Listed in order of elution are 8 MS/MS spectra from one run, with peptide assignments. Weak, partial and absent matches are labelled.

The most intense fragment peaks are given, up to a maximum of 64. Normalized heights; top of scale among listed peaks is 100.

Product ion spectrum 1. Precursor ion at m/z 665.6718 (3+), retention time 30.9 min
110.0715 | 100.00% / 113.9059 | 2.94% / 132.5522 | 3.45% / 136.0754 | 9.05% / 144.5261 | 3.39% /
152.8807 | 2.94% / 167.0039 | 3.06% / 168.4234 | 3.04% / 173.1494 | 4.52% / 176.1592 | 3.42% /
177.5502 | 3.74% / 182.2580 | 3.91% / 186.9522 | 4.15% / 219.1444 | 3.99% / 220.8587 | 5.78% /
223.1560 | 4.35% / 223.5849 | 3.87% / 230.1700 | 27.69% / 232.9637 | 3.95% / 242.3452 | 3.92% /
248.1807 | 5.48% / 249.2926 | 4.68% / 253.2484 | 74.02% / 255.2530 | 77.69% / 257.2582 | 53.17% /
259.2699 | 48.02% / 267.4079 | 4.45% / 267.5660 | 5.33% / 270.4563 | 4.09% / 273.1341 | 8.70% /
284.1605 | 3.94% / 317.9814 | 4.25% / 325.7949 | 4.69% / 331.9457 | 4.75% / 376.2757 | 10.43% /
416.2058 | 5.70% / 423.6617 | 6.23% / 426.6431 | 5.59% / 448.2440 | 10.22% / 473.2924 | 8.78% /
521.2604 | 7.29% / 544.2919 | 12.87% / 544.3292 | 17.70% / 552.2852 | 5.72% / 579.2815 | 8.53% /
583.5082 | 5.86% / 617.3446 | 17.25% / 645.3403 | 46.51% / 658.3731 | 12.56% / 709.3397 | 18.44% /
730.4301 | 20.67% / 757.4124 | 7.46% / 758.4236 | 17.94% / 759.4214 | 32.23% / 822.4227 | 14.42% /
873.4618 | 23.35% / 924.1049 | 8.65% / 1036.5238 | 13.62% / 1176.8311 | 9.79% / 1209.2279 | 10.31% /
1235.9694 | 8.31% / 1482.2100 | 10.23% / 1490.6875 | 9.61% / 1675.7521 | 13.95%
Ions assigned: 376.28 = y1, 473.29 = y2, 544.33 = y3, 658.37 = y4, 759.42 = y5, 873.46 = y6, 1036.52 = y7, 521.26 = b3, 709.34 = b5, 822.42 = b6, 544.29 = b4-CH4SO, 645.34 = b5-CH4SO, 758.42 = b6-CH4SO, 110.07 = imm(H), 136.08 = imm(Y), 230.17 = cleaved tag
Peptide: [TMT6plex]-GSM[Oxidation]STIHYNTNAN[Ammonia-loss]K[TMT6plex] [70%]

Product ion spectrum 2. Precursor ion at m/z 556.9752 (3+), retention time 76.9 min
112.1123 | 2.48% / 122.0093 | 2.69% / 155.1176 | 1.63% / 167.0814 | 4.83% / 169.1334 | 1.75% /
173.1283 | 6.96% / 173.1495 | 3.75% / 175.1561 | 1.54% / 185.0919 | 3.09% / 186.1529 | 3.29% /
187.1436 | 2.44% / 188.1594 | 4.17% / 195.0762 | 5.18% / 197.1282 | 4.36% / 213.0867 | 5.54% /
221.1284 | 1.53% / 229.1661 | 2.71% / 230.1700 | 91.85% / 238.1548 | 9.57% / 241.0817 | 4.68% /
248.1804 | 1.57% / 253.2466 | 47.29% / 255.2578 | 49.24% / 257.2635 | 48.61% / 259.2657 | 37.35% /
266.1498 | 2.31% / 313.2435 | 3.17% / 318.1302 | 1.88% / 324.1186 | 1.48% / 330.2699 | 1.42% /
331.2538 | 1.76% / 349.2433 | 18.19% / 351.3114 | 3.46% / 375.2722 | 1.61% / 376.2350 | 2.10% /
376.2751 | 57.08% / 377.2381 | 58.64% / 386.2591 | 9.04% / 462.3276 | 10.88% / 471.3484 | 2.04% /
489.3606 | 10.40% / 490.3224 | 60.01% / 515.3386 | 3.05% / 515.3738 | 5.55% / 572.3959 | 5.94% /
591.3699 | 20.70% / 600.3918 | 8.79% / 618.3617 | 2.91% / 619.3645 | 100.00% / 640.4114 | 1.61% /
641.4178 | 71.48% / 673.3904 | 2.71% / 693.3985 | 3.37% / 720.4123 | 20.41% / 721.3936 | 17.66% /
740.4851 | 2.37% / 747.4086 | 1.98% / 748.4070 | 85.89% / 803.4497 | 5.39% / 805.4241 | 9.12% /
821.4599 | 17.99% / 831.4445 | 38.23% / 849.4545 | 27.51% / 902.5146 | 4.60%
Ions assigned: 376.28 = y1, 489.36 = y2, 572.40 = y3, 721.39 = y4, 377.24 = b1, 490.32 = b2, 619.36 = b3, 748.41 = b4, 849.45 = b5, 471.35 = y2-H2O, 831.44 = b5-H2O, 349.24 = a1, 462.33 = a2, 591.37 = a3, 720.41 = a4, 821.46 = a5, 169.13 = internal T[-18.0106]L-CO, 197.13 = internal T[-18.0106]L, 230.17 = cleaved tag
Peptide: [+229.1629]-FLEETVC[+45.9877]T[-18.0106]LK[+229.1629] [40%]

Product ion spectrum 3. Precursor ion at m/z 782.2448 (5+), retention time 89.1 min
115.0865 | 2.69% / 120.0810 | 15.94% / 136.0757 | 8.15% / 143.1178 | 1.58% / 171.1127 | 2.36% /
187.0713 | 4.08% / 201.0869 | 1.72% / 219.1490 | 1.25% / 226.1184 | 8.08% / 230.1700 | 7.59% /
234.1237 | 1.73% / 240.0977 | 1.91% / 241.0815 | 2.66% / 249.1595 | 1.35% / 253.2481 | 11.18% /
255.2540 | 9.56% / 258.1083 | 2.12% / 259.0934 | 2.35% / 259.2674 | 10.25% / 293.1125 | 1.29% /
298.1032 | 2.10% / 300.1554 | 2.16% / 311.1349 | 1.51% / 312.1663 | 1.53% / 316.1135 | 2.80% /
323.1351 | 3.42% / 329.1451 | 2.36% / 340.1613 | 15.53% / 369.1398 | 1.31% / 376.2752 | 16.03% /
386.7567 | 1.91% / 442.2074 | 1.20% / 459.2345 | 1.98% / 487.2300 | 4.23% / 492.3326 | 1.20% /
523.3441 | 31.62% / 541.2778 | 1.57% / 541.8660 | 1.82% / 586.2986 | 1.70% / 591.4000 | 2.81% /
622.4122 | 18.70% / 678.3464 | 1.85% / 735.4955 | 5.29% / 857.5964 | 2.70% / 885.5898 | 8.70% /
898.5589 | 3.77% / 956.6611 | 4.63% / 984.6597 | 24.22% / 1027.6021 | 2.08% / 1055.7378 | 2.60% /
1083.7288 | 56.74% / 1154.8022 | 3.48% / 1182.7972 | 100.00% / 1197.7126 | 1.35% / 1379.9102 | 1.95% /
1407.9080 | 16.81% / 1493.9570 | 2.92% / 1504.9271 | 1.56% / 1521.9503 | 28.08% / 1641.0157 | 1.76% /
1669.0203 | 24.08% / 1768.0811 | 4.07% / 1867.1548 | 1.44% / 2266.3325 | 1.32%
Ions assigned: nothing assigned
Peptide: no reliable match

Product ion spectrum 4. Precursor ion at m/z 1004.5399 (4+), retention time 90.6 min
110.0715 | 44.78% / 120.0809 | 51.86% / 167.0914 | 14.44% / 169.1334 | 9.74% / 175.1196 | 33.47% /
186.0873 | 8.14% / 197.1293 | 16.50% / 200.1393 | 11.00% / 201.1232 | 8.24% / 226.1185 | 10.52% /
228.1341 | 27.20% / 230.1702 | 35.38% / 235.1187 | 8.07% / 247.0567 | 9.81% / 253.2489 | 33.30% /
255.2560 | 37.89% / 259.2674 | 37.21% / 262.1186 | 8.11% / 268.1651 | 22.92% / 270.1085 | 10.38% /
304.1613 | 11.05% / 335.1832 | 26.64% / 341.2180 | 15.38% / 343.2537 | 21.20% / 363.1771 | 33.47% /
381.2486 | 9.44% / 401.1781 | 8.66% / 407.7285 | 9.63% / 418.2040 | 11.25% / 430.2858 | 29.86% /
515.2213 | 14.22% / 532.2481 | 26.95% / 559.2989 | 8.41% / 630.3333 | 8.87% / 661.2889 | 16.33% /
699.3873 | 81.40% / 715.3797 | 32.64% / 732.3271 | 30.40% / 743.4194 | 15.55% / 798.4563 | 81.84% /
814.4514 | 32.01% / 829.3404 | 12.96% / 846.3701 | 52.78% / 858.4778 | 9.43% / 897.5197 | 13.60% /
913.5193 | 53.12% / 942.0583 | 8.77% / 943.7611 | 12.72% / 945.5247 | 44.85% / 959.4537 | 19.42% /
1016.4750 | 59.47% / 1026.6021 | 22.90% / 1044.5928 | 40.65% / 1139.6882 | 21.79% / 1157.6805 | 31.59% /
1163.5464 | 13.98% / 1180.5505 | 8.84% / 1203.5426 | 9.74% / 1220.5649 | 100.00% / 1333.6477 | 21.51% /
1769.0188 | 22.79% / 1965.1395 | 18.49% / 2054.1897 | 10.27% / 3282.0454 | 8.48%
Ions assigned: 175.12 = y1, 304.16 = y2, 418.20 = y3, 532.25 = y4, 661.29 = y5, 732.33 = y6, 846.37 = y7, 959.45 = y8, 1016.48 = y9, 1163.55 = y10, 1220.56 = y11, 1333.65 = y12, 343.25 = b1, 430.29 = b2, 715.38 = b5, 814.45 = b6, 913.52 = b7, 1026.60 = b8, 1139.69 = b9, 1769.02 = b16, 2054.19 = b19, 401.18 = y3-NH3, 515.22 = y4-NH3, 829.34 = y7-NH3, 1203.54 = y11-NH3, 1965.14 = b18-H2O, 169.13 = internal PV-CO, 186.09 = internal NA, 197.13 = internal PV, 200.14 = internal NL-CO, 226.12 = internal PAG, 228.13 = internal NL, 235.12 = internal HP, 262.12 = internal GFG, 268.17 = internal PVA, 341.22 = internal LNL, 363.18 = internal PAGH, 381.25 = internal PVAI, 559.30 = internal PAGHPV, 110.07 = imm(H), 120.08 = imm(F), 230.17 = cleaved tag
Peptide: [TMT6plex]-LSP[Oxidation]GDVVIIPAGHPVAITASSNLNLLGFGINAENNER [60%]

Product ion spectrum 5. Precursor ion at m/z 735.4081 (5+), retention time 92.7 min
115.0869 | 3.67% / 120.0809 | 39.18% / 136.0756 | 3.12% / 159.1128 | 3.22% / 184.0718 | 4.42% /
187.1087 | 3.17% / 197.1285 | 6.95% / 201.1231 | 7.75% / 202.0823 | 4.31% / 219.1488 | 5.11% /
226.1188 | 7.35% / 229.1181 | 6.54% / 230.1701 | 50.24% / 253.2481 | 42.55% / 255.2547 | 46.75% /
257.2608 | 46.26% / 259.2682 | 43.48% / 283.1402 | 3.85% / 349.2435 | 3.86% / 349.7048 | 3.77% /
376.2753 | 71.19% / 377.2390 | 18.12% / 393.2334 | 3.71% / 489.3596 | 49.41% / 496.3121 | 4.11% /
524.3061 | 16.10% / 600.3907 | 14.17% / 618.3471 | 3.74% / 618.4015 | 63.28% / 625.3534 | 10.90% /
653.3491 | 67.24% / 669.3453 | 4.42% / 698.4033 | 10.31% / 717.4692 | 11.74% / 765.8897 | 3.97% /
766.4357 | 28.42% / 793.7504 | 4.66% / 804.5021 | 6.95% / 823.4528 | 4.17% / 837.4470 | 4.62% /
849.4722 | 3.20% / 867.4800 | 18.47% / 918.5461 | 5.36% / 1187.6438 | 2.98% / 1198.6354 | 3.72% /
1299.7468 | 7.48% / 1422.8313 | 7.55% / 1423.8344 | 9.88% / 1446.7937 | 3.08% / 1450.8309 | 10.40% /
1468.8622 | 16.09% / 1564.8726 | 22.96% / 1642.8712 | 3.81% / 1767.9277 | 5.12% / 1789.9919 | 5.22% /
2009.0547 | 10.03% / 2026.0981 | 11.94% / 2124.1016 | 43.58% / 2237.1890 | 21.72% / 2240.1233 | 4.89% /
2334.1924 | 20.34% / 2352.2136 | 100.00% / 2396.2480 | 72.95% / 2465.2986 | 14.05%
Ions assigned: 376.28 = y1, 489.36 = y2, 618.40 = y3, 717.47 = y4, 804.50 = y5, 918.55 = y6, 1642.87 = y12, 377.24 = b1, 524.31 = b2, 653.35 = b3, 766.44 = b4, 867.48 = b5, 1450.83 = b8, 1564.87 = b9, 1789.99 = b11, 2396.25 = b16, 1198.64 = b16++, 600.39 = y3-H2O, 849.47 = b5-H2O, 349.24 = a1, 496.31 = a2, 625.35 = a3, 1422.83 = a8, 159.11 = internal SV-CO, 184.07 = internal NS-H2O, 187.11 = internal SV, 201.12 = internal LD-CO, 202.08 = internal NS, 226.12 = internal PQ, 229.12 = internal LD, 698.40 = internal PEK[TMT6plex]N, 120.08 = imm(F), 230.17 = cleaved tag, 1423.83 = a8 isotope
Peptide: [TMT6plex]-FFEITPEK[TMT6plex]NPQLQDLDIFVNSVEIK[TMT6plex], carrying a sodium ion in place of a proton (+21.982 Da) at an undetermined site [90%]

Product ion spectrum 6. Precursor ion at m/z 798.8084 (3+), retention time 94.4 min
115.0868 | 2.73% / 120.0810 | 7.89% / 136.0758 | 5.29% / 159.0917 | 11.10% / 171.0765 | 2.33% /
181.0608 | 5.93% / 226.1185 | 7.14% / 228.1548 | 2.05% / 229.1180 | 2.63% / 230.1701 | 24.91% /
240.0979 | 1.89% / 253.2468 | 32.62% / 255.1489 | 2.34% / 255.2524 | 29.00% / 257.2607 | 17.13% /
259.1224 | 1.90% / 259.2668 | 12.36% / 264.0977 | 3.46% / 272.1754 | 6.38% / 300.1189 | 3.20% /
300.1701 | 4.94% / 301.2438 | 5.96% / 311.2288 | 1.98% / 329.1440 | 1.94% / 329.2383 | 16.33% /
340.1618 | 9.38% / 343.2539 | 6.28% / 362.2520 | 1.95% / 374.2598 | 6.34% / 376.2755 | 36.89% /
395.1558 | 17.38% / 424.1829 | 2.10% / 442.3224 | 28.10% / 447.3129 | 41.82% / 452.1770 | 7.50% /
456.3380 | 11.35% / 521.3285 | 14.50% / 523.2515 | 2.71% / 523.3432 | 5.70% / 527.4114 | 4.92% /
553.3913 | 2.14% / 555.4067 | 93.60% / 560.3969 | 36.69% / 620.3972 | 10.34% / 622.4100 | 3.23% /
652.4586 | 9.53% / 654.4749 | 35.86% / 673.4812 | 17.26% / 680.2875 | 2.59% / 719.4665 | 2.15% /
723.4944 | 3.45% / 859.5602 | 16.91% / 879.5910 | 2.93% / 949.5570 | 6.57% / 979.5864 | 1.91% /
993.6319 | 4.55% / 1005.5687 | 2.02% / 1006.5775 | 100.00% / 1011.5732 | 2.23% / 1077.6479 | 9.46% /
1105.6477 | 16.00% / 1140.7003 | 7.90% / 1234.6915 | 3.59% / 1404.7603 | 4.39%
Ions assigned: 376.28 = y1, 447.31 = y2, 560.40 = y3, 673.48 = y4, 859.56 = y5, 329.24 = b1, 442.32 = b2, 555.41 = b3, 652.46 = b4, 723.49 = b5, 949.56 = b7, 1006.58 = b8, 1105.65 = b9, 1234.69 = b10, 1404.76 = b12-H2O, 301.24 = a1, 527.41 = a3, 1077.65 = a9, 229.12 = internal VE, 272.18 = internal IW-CO, 300.17 = internal IW, 395.16 = internal PAD[Dehydrated]E, 452.18 = internal PAD[Dehydrated]EG, 159.09 = imm(W), 230.17 = cleaved tag
Peptide: [TMT6plex]-VILPAD[Dehydrated]EGVESTIWLLAK[TMT6plex] [55%]; [TMT6plex]-VILPADE[Dehydrated]GVESTIWLLAK[TMT6plex] [35%]

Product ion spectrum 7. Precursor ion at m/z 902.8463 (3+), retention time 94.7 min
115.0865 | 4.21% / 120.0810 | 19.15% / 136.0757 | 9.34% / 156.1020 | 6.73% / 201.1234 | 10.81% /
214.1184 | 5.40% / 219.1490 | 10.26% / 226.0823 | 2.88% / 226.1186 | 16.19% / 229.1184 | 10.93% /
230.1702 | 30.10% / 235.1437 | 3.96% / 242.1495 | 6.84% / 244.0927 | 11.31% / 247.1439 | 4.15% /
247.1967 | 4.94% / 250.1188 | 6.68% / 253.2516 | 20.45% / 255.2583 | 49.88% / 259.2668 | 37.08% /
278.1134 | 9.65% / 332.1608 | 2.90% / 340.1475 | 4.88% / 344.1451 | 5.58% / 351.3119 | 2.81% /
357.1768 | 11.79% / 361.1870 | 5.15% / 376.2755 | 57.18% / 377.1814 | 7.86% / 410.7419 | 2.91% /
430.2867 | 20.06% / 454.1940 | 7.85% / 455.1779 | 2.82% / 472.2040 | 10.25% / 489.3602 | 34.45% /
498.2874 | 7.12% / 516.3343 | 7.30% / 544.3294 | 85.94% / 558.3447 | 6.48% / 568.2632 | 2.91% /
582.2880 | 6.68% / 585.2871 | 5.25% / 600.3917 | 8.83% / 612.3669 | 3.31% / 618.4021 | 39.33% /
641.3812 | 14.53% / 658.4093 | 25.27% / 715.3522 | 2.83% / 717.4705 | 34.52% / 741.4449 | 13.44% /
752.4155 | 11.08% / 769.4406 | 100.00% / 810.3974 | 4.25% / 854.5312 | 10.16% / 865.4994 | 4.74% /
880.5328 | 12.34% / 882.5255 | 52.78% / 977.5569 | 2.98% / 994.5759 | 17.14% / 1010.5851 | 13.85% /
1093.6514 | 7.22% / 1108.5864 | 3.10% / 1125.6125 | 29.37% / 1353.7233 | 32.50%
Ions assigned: 376.28 = y1, 489.36 = y2, 618.40 = y3, 717.47 = y4, 880.53 = y5, 994.58 = y6, 1093.65 = y7, 430.29 = b1, 544.33 = b2, 641.38 = b3, 769.44 = b4, 882.53 = b5, 1010.59 = b6, 1125.61 = b7, 1353.72 = b9, 600.39 = y3-H2O, 977.56 = y6-NH3, 752.42 = b4-NH3, 865.50 = b5-NH3, 1108.59 = b7-NH3, 516.33 = a2, 741.44 = a4, 854.53 = a5, 201.12 = internal DL-CO, 214.12 = internal VN, 219.15 = internal FV-CO, 226.12 = internal PQ, 229.12 = internal DL, 242.15 = internal QL, 244.09 = internal QD, 247.14 = internal FV, 250.12 = internal NY-CO, 278.11 = internal NY, 344.15 = internal DLD, 357.18 = internal LQD, 361.19 = internal FVN, 377.18 = internal VNY, 472.20 = internal QDLD, 582.29 = internal PQLQD, 120.08 = imm(F), 136.08 = imm(Y), 230.17 = cleaved tag
Peptide: [TMT6plex]-K[Lactyl]NPQLQDLDIFVNYVEIK[TMT6plex] [75%]

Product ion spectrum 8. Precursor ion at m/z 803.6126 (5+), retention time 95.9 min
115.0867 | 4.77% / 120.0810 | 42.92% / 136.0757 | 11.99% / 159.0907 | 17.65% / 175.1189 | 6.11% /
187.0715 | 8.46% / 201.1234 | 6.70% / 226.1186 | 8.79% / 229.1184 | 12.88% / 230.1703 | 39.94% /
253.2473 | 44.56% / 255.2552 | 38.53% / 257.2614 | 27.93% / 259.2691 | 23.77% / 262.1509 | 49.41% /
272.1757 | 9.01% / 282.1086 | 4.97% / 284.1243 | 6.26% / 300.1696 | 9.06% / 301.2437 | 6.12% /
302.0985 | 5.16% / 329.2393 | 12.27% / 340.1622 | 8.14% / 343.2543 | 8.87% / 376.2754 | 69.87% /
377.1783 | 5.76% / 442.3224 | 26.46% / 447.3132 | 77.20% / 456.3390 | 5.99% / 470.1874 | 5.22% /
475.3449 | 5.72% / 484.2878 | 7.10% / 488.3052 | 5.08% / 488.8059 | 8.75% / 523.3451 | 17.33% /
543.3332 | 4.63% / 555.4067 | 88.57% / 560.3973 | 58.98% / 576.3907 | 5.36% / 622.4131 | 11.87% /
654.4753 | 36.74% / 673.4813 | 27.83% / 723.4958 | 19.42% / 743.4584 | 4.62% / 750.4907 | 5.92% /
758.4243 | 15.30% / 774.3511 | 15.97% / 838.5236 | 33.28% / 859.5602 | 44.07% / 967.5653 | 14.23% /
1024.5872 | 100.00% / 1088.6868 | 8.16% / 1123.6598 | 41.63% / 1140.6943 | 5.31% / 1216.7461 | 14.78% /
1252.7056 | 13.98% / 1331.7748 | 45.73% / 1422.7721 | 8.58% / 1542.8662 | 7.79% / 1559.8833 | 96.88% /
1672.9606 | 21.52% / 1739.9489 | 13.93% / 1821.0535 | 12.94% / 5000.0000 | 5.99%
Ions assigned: 175.12 = y1, 262.15 = y2, 377.18 = y3, 774.35 = y6, 750.49 = b2, 488.31 = b4++, 1088.69 = b5, 1216.75 = b6, 1331.77 = b7, 1559.88 = b9, 1672.96 = b10, 1542.87 = b9-NH3, 120.08 = imm(F), 136.08 = imm(Y), 230.17 = cleaved tag
Peptide: [+229.1629]-K[+229.1629]YPQLQDLDLFVSC[+45.9877]VEINEGALM[+15.9949]LPHYN[+0.9840]SR [90%]

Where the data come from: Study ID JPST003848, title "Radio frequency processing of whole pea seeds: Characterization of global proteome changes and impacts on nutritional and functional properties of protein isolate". Material from Lathyrus oleraceus subsp. oleraceus was analysed. Conditions of this sample: material: seed protein isolate. The proteins had been digested by trypsin. The mass spectrometer used for acquisition was Q Exactive.